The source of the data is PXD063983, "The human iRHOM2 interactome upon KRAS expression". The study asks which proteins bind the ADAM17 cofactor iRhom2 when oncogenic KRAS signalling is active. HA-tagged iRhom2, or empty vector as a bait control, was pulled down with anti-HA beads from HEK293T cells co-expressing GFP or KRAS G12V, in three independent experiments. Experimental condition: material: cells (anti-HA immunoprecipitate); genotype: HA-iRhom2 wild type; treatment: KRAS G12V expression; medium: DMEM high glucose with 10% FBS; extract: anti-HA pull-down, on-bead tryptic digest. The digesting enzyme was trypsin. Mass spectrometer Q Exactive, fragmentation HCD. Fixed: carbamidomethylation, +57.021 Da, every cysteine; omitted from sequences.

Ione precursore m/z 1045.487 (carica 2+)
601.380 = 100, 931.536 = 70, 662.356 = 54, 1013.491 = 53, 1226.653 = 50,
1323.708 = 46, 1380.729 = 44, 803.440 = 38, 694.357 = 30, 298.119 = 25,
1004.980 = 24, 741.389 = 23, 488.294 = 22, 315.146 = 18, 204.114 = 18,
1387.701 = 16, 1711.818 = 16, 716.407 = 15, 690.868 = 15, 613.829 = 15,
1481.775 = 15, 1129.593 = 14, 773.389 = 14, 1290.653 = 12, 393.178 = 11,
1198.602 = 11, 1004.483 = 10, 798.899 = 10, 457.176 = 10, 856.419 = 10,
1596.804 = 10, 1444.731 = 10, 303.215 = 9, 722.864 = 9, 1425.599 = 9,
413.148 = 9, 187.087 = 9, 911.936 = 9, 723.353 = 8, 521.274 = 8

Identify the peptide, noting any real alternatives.
WQDDTGPPM[Oxidation]DKSDLGQKR
Posterior probability: 99%

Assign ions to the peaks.
b2-NH3 = 298.119, y2 = 303.215, b2 = 315.146, b3-NH3 = 413.148, internal PPM[Oxidation]D = 457.176, y4 = 488.294, y5 = 601.380, y12-CH4SO^2 = 662.356, y13-CH4SO^2 = 690.868, y12^2 = 694.357, y6 = 716.407, y13^2 = 722.864, y14-CH4SO^2 = 741.389, y14^2 = 773.389, y7 = 803.440, y8 = 931.536, precursor-CH4SO^2 = 1013.491, y10-CH4SO = 1129.593, y11-CH4SO = 1226.653, y11 = 1290.653, y12-CH4SO = 1323.708, y13-CH4SO = 1380.729, y12 = 1387.701, b13-CH4SO = 1425.599, y13 = 1444.731, y14-CH4SO = 1481.775, y15-CH4SO = 1596.804

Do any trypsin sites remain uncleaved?
Cleavage did not occur after K11 and K17; the total is 2.

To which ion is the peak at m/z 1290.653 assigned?
The peak at m/z 1290.653 belongs to y11, i.e. the last 11 residues (PMDKSDLGQKR), charge 1+.

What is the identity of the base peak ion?
That peak, m/z 601.380, is y5: the last 5 residues (LGQKR), charge 1+.